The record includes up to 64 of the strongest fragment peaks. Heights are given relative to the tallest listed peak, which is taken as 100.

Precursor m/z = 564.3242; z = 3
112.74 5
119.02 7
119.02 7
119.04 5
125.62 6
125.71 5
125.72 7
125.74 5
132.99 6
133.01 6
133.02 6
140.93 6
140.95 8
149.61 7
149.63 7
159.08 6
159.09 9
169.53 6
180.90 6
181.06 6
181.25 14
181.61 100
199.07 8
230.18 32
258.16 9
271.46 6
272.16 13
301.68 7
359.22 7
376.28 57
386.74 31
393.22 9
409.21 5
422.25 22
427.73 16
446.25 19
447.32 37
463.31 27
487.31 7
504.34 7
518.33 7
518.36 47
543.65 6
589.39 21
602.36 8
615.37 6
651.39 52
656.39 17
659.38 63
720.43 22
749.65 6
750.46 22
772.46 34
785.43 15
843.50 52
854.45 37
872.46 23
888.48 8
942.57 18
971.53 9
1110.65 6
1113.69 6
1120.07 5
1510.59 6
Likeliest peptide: [+229.1629]-ESPLESVMAAAK[+229.1629] (99%)
PTMs: a TMT 6/10/11-plex tag on the N-terminus and a TMT 6/10/11-plex tag on K12
Chemical formula: C68[13C]8H129N15[15N]2O23S
Calculated mass: 1689.9377 Da
Intensity explained: 30%
Cleavages seen: 10 of 11
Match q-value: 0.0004
Source protein: Ribokinase (rbsK, P0A9J7)
Observed mass: 1689.951 Da
Termini: one end was not made by the enzyme
Order not fixed by the main ion series: P3-L4
Annotation:
b1 359.22
y1 376.28
b2 446.25
y2 447.32
y3 518.36
y4 589.39
b4 656.39
y5 720.43
b5 785.43
b6-H2O 854.45
b6 872.46
b7 971.53

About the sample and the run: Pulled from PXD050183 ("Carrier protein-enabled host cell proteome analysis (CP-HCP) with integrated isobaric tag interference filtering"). The sample comes from Escherichia coli. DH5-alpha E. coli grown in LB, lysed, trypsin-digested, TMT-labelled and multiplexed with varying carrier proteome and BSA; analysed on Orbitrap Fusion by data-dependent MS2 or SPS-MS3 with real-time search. Recorded for this sample: strain: DH5-alpha; material: cell lysate digest; medium: LB broth. Proteins were proteolysed with trypsin. Fragment spectra were generated by HCD and measured on Orbitrap Fusion.